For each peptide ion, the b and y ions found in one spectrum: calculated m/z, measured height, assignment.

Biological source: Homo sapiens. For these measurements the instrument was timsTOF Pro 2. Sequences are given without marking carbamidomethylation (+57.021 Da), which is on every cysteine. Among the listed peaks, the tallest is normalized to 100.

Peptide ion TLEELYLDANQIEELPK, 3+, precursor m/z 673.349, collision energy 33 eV
357.250,63 <y3>;
473.224,46 <b4>;
485.764,39 <y8++>;
586.308,26 <b5>;
615.335,37 <y5>;
728.419,90 <y6>;
749.372,77 <b6>;
862.456,46 <b7>;
902.454,100 <y15++>;
1041.557,61 <y9>;
1156.584,69 <y10>

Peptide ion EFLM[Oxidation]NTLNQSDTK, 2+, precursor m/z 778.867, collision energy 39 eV
363.187,82 <y3>;
390.202,86 <b3>;
450.219,100 <y4>;
578.278,63 <y5>;
692.321,79 <y6>;
752.328,61 <b6>;
805.405,44 <y7>;
906.453,53 <y8>;
1020.496,95 <y9>;
1167.531,54 <y10>;
1280.615,42 <y11>

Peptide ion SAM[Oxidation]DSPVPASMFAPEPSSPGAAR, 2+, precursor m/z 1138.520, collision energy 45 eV
421.139,69 <b4>;
558.299,73 <y6>;
704.292,63 <b7>;
742.384,61 <y8>;
801.345,91 <b8>;
968.480,100 <y10>;
1039.517,67 <y11>

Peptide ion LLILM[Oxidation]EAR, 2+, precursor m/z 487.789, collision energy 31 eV
227.175,39 <b2>;
246.156,33 <y2>;
375.199,54 <y3>;
453.344,28 <b4>;
522.234,40 <y4>;
600.379,43 <b5>;
635.318,76 <y5>;
748.402,100 <y6>;
861.486,25 <y7>

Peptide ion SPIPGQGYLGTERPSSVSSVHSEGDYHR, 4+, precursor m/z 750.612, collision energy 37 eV
298.176,74 <b3>;
312.178,52 <y2>;
395.229,77 <b4>;
475.241,35 <y3>;
637.330,100 <b7>;
647.290,43 <y5>;
776.332,61 <y6>;
863.364,59 <y7>;
900.425,68 <y16++>;
1000.423,16 <y8>;
1100.522,58 <y20++>;
1303.105,50 <y24++>;
1372.624,57 <y12>

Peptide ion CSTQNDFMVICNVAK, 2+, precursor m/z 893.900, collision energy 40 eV
477.176,99 <b4>;
591.219,75 <b5>;
591.292,73 <y5>;
704.376,100 <y6>;
803.444,69 <y7>;
853.315,78 <b7>;
934.485,68 <y8>;
984.355,39 <b8>;
1081.553,50 <y9>;
1083.423,60 <b9>;
1310.623,65 <y11>;
1539.729,95 <y13>

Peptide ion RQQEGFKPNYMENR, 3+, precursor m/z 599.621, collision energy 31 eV
285.167,45 <b2>;
289.162,43 <y2>;
418.204,83 <y3>;
462.206,73 <y7++>;
486.257,39 <b8++>;
542.268,33 <b4>;
543.278,44 <b9++>;
549.245,31 <y4>;
599.290,51 <b5>;
599.787,12 <y9++>;
624.810,69 <b10++>;
712.308,29 <y5>;
746.358,100 <b6>;
754.851,43 <b12++>;
820.878,19 <y13++>;
826.351,26 <y6>;
874.453,46 <b7>;
923.404,54 <y7>;
1051.499,30 <y8>

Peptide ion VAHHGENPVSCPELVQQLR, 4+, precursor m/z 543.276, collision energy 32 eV
288.203,4 <y2>;
373.172,40 <b7++>;
416.262,23 <y3>;
421.699,38 <b8++>;
445.231,45 <b4>;
471.233,27 <b9++>;
491.788,30 <y8++>;
502.252,27 <b5>;
514.749,36 <b10++>;
544.320,100 <y4>;
594.764,34 <b11++>;
631.295,19 <b6>;
643.389,62 <y5>;
707.812,38 <b13++>;
745.338,62 <b7>;
756.473,47 <y6>;
770.401,28 <y13++>;
863.433,5 <y15++>;
885.515,14 <y7>;
941.459,31 <b9>;
982.568,18 <y8>;
1028.491,33 <b10>;
1188.521,26 <b11>

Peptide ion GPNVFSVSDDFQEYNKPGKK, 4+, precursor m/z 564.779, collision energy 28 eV
368.193,63 <b4>;
429.282,69 <y4>;
602.293,63 <b6>;
619.830,56 <y10++>;
671.420,64 <y6>;
677.344,86 <y11++>;
734.857,100 <y12++>;
778.373,69 <y13++>;
788.394,100 <b8>;
834.483,6 <y7>;
963.526,41 <y8>;
1018.448,70 <b10>

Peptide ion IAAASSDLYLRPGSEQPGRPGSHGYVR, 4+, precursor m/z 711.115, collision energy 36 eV
256.166,100 <b3>;
327.203,53 <b4>;
414.235,39 <b5>;
494.272,52 <y4>;
543.284,58 <y10++>;
581.317,64 <b11++>;
591.810,74 <y11++>;
616.294,53 <b7>;
655.839,96 <y12++>;
729.378,54 <b8>;
775.385,30 <y7>;
840.914,50 <y16++>;
872.437,38 <y8>;
892.441,47 <b9>;
1293.644,25 <y24++>